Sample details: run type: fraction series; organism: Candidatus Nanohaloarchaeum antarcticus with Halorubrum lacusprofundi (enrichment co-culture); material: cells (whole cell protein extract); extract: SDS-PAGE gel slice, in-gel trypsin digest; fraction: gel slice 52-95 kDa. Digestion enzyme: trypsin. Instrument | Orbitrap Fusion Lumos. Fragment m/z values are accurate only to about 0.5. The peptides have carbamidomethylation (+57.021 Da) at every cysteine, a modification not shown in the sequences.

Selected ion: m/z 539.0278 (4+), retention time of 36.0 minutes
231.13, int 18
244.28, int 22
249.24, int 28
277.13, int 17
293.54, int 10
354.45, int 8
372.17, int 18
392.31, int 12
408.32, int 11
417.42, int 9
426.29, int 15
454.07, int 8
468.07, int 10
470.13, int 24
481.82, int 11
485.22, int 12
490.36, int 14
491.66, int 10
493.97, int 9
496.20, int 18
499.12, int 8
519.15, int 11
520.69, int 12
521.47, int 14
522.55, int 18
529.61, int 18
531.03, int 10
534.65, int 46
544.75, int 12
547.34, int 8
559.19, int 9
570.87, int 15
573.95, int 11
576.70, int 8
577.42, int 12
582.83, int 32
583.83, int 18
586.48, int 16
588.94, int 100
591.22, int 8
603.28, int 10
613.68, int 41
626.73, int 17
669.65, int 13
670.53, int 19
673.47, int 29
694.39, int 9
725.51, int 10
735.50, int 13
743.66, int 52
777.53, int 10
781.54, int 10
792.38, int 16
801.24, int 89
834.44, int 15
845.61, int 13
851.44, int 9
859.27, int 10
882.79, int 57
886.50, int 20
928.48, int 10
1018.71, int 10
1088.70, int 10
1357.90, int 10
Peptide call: EFLYDFLHASQESTIKPK
Confidence: near certain
Other candidates: n/a
Modified residues: none; Formula: C100H149N23O30; Precursor neutral mass: 2152.082 Da; Residues the ladder does not order: E1-F2, F6-L7, A9-E12, T14-K16, P17-K18
Annotation:
| m/z | ion |
|---|---|
| 244.28 | y2 |
| 586.48 | y5 |
| 673.47 | y6 |
| 1088.70 | y10 |
| 544.75 | y10(2+) |
| 613.68 | y11(2+) |
| 743.66 | y13(2+) |
| 801.24 | y14(2+) |
| 882.79 | y15(2+) |
| 588.94 | y15(3+) |
| 277.13 | b2 |
| 928.48 | b7 |
| 603.28 | b10-H2O(2+) |
| 249.24 | a2 |
| 372.17 | y3 or b3-H2O |